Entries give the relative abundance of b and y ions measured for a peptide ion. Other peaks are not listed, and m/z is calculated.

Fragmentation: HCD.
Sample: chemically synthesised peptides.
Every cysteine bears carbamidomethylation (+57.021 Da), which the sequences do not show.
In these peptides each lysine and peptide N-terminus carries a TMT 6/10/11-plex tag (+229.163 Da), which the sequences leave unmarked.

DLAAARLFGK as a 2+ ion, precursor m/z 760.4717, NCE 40
345.197	68 "b1";
376.276	28 "y1";
414.250	7 "b6 2+";
425.279	3 "y5 2+";
433.297	31 "y2";
458.281	31 "b2";
460.798	3 "y6 2+";
496.316	4 "y7 2+";
529.318	46 "b3";
531.835	5 "y8 2+";
580.366	34 "y3";
588.377	100 "y9 2+";
600.355	39 "b4";
671.393	21 "b5";
693.450	30 "y4";
827.494	13 "b6";
849.551	2 "y5";
920.588	5 "y6";
991.625	7 "y7";
1062.662	12 "y8";
1087.646	4 "b8";
1144.668	4 "b9";
1175.746	33 "y9"

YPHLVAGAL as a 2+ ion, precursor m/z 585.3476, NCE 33
132.102	3 "y1";
203.139	4 "y2";
260.160	2 "y3";
331.198	3 "y4";
370.718	100 "b4 2+";
393.234	8 "b1";
420.252	40 "b5 2+";
430.266	2 "y5";
455.771	24 "b6 2+";
484.282	40 "b7 2+";
490.286	4 "b2";
519.800	10 "b8 2+";
627.345	30 "b3";
740.429	8 "b4";
839.498	4 "b5"

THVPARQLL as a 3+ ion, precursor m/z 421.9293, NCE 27
132.102	3 "y1";
234.642	26 "b2 2+";
284.176	13 "b3 2+";
331.218	5 "b1";
349.221	58 "y6 2+";
398.756	2 "y7 2+";
468.277	100 "b2";
510.301	4 "b7 2+";
529.346	2 "y4";
566.843	4 "b8 2+";
567.345	20 "b3";
600.383	6 "y5";
697.436	70 "y6"

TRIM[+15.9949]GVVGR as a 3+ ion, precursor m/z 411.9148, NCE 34
175.119	56 "y1";
232.140	31 "y2";
244.163	50 "b2 2+";
331.209	94 "y3";
402.734	12 "b5 2+";
430.277	25 "y4";
452.268	31 "b6 2+";
487.299	100 "y5";
501.802	19 "b7 2+";
530.313	19 "b8 2+"

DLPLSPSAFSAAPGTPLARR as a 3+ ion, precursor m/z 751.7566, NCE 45
175.119	44 "y1";
306.701	7 "y5 2+";
331.220	2 "y2";
345.197	100 "b1";
357.224	1 "y6 2+";
402.257	2 "y3";
434.262	13 "y8 2+";
458.281	98 "b2";
469.780	3 "y9 2+";
505.299	1 "y10 2+";
548.815	1 "y11 2+";
555.334	25 "b3";
612.394	5 "y5";
668.418	52 "b4";
749.910	1 "y15 2+";
755.450	58 "b5";
770.463	2 "y7";
867.516	6 "y8";
898.494	2 "y18 2+";
938.553	1 "y9";
939.535	7 "b7";
1009.590	1 "y10";
1010.572	6 "b8"

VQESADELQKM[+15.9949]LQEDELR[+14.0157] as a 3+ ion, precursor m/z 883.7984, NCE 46
189.135	100 "y1";
302.219	84 "y2";
329.239	80 "b1";
431.261	75 "y3";
457.297	52 "b2";
546.288	19 "y4";
586.340	41 "b3";
673.372	28 "b4";
675.331	8 "y5";
744.409	14 "b5";
793.943	7 "b10 2+";
803.389	7 "y6";
859.436	68 "b6";
916.473	12 "y7";
988.478	41 "b7";
1101.562	16 "b8";
1229.621	9 "b9"

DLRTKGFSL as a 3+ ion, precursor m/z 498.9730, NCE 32
132.102	4 "y1";
219.134	7 "y2";
307.695	3 "b3 2+";
345.197	58 "b1";
358.219	1 "b4 2+";
458.281	2 "b2";
519.319	16 "y7 2+";
575.861	100 "y8 2+";
881.529	1 "y6"